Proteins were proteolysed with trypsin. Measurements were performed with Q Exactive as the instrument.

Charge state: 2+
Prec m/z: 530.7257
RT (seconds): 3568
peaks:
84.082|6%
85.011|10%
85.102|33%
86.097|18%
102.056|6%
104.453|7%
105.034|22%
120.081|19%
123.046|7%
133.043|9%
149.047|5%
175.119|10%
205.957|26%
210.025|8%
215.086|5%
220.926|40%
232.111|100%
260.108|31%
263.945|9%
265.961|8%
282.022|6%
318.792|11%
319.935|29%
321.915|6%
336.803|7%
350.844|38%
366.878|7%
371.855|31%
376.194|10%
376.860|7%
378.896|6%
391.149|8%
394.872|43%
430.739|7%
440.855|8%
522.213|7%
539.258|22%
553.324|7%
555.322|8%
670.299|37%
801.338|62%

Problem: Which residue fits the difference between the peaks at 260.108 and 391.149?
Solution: Gap 131.041: methionine (M), residue mass 131.040.

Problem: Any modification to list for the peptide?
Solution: Yes. Present: carbamidomethylation on C1.

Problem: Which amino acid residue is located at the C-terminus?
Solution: R (arginine).

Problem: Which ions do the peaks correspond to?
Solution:
- 133.043: a(1)
- 175.119: y(1)
- 232.111: a(2)
- 260.108: b(2)
- 376.194: y(4)
- 391.149: b(3)
- 522.213: precursor-NH3++
- 539.258: y(5)
- 670.299: y(6)
- 801.338: y(7)

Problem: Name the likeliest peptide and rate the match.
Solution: C(cam)VMMYGGSR (near certain)